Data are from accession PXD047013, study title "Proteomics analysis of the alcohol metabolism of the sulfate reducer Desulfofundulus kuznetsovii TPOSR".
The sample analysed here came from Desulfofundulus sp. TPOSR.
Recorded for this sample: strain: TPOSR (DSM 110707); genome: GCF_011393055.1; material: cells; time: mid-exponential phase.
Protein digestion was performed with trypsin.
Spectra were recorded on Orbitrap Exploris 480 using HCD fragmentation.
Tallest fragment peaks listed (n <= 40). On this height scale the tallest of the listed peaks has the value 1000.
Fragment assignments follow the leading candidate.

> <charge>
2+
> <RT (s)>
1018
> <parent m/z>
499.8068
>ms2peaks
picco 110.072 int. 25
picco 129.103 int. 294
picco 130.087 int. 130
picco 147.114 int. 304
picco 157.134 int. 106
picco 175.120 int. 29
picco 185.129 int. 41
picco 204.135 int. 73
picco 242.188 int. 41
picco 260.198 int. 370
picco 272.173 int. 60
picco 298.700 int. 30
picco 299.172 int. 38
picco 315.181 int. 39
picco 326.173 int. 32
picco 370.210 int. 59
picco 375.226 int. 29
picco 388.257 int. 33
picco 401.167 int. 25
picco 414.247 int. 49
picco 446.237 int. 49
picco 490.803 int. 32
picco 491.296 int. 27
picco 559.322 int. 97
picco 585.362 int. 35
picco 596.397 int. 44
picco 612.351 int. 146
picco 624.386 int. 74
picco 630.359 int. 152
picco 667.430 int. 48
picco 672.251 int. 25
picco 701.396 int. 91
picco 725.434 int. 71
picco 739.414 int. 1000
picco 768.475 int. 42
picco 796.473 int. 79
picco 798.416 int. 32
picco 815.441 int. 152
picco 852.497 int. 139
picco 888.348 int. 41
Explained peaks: y(1) +K 147.114; y(2) +L 260.198; y(3) +D 375.226; y(5) +PI 585.362; b(3) +GTR 315.181; b(4) +V 414.247; b(6) +PI 624.386; b(7) +D 739.414; b(7)^2+ 370.210; b(8) +L 852.497; y(1)-H2O 129.103; y(1)-NH3 130.087; y(2)-H2O 242.188; precursor-H2O^2+ 490.803; precursor-NH3^2+ 491.296; internal PID 326.173
Top hit: GTRVPIDLK 99%
Modifications: none
Backbone bonds with an ion: 5 of 8
Specificity: one end was not made by the enzyme
Residues the ladder does not order: G1-R3, P5-I6